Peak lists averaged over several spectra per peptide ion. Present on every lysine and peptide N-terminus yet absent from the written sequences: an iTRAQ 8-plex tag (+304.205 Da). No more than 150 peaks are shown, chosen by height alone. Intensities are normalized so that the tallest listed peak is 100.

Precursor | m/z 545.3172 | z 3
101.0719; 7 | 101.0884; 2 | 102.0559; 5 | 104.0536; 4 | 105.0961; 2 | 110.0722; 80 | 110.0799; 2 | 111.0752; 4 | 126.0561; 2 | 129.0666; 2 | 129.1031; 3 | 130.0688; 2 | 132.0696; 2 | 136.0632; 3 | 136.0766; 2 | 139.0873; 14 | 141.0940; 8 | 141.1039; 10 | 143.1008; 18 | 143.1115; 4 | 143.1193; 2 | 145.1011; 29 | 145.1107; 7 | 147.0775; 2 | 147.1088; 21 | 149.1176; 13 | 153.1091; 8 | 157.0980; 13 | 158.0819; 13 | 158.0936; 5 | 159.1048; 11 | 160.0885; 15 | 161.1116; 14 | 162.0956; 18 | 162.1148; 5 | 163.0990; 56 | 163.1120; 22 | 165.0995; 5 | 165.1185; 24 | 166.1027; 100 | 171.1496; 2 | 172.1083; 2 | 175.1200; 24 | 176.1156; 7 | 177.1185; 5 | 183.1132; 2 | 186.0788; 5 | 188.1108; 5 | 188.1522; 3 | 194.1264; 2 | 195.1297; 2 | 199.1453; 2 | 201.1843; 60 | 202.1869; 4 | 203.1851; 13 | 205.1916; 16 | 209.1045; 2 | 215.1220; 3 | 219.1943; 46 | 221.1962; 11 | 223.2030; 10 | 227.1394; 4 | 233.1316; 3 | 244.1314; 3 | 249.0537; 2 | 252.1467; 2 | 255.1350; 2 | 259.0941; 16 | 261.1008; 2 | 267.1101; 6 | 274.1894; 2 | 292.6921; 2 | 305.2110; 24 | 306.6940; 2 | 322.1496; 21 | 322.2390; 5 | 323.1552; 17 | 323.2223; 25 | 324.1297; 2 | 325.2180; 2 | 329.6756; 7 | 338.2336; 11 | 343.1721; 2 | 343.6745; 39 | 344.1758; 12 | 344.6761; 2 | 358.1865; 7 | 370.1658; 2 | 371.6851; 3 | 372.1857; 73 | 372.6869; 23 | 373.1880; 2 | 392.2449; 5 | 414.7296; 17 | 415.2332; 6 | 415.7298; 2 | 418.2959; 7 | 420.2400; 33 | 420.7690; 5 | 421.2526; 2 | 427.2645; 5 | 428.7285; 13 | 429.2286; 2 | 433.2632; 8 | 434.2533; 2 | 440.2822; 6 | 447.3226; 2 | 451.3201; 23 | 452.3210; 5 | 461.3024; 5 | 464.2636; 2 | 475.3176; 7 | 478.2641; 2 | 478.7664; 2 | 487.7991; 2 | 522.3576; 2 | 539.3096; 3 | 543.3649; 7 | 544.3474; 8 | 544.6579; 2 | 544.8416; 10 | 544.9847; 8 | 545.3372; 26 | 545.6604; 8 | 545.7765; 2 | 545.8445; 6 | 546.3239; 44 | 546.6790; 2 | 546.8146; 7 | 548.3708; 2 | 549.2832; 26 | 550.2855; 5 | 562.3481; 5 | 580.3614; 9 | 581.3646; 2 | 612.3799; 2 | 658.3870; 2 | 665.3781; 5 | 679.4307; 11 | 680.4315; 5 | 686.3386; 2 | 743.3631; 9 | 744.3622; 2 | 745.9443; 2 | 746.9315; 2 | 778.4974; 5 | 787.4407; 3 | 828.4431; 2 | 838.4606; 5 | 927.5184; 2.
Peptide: DEHGIVVEK
Conf.: 99%
Molecular formula: C58[13C]14H120N18[15N]2O22 | Calculated mass: 1632.9296 Da | From protein: Inducible lysine decarboxylase (cadA, P0A9H3) | Location: 519-527 | Species: Escherichia coli | Order taken from the database: none
Ion assignments:
102.0559  immonium E
110.0722  immonium H
111.0752  immonium H iso1
305.2110  cleaved tag
324.1297  internal EHG
343.6745  b3++
344.1758  b3++ iso1
344.6761  b3++ iso2
372.1857  b4++
372.6869  b4++ iso1
373.1880  b4++ iso2
392.2449  a1+
420.2400  b1+
428.7285  b5++
429.2286  b5++ iso1
451.3201  y1+
452.3210  y1+ iso1
478.2641  b6++
478.7664  b6++ iso1
539.3096  precursor-H2O+++
549.2832  b2+
550.2855  b2+ iso1
562.3481  y2-H2O+
580.3614  y2+
581.3646  y2+ iso1
679.4307  y3+
680.4315  y3+ iso1
686.3386  b3+
743.3631  b4+
744.3622  b4+ iso1
778.4974  y4+

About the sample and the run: This one is from Escherichia coli. Fragmentation technique: HCD.